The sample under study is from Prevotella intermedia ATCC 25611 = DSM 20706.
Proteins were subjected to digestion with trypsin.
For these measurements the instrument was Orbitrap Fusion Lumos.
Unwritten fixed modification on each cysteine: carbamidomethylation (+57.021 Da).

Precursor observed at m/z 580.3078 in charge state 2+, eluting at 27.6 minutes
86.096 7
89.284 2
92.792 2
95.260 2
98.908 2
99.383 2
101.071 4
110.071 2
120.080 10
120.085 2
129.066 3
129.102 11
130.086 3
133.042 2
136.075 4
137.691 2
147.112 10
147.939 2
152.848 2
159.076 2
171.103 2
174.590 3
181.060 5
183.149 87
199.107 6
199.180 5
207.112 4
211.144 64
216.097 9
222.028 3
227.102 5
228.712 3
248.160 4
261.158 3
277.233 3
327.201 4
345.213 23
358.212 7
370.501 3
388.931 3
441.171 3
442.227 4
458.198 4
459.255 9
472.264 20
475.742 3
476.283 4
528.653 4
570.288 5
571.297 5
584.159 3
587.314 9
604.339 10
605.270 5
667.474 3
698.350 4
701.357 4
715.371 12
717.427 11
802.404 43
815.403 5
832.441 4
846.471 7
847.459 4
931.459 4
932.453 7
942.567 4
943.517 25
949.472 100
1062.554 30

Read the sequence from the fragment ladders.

The precursor has m/z 580.3078 and charge 2+, which gives a neutral mass of 1158.601 Da.

Here is the y series, read from the C-terminus and starting from water plus a proton (19.018):
y1 147.112: +128.094 = K
y2 248.160: +101.048 = T
y3 345.213: +97.053 = P
y4 459.255: +114.042 = N
y5 587.314: +128.059 = Q
y6 715.371: +128.057 = Q
y7 802.404: +87.033 = S
y8 949.472: +147.068 = F
y9 1062.554: +113.082 = L/I
Last y ion to MH+: 97.05 = P

b-ion series, N-terminus onward, starting at 1.007 (a proton):
b2 211.144: +210.137 = a gap that may be L/I + P (this step gives no order)
b3 358.212: +147.068 = F
b 701.357: +343.145 = an unassigned stretch
b 815.403: +114.046 = N
MH+ less water exceeds the last b ion by 326.19, corresponding to an unassigned stretch

The matched peptide reads PLFSQQNPTK and has a calculated mass of 1158.603 Da. The mass differences alone cannot distinguish L from I.

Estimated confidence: secure
Annotation:
m/z 86.096: imm. L/I
m/z 101.071: imm. Q
m/z 120.080: imm. F
m/z 129.102: y1-H2O
m/z 130.086: y1-NH3
m/z 147.112: y1
m/z 183.149: a2
m/z 199.107: int. PT
m/z 211.144: b2
m/z 216.097: int. SQ
m/z 248.160: y2
m/z 261.158: int. LF
m/z 327.201: y3-H2O
m/z 345.213: y3
m/z 358.212: b3
m/z 442.227: y4-NH3
m/z 458.198: int. SQQN
m/z 459.255: y4
m/z 570.288: y5-NH3
m/z 571.297: p-H2O²⁺
m/z 587.314: y5
m/z 698.350: y6-NH3
m/z 701.357: b6
m/z 715.371: y6
m/z 802.404: y7
m/z 815.403: b7
m/z 931.459: y8-H2O
m/z 932.453: y8-NH3
m/z 949.472: y8
m/z 1062.554: y9